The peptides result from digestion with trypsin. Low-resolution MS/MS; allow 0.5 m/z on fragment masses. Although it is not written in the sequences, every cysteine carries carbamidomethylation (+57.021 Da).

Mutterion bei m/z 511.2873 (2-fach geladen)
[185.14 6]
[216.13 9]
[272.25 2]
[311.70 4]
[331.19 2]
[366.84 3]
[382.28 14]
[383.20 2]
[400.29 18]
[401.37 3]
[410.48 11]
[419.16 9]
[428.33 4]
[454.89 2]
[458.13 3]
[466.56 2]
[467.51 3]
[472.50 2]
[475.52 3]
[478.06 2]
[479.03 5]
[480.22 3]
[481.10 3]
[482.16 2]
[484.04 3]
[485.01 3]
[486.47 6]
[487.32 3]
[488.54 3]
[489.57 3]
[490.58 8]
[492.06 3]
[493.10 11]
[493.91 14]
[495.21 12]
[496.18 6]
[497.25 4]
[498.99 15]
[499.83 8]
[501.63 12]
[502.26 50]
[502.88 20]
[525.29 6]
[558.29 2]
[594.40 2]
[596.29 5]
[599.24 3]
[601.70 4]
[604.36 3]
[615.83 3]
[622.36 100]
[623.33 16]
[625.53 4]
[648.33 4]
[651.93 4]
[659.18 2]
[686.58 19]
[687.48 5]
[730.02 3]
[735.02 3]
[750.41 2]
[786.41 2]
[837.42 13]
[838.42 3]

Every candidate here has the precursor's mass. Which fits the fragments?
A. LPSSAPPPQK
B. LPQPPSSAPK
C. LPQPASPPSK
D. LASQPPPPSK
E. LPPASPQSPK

Choice D, LASQPPPPSK. Looking at matched b and y ions, we get 1 for A, 2 for B, 4 for C, 14 for D and 3 for E.

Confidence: very high, 99%
Explained peaks: {"185.14": "b2+", "216.13": "y2-H2O+", "272.25": "b3+", "331.19": "y3+", "382.28": "b4-H2O+", "400.29": "b4+", "401.37": "b4+ isotope", "419.16": "y8++", "428.33": "y4+", "502.26": "prec-H2O++", "525.29": "y5+", "594.40": "b6+", "604.36": "y6-H2O+", "622.36": "y6+", "623.33": "y6+ isotope", "750.41": "y7+", "837.42": "y8+", "838.42": "y8+ isotope"}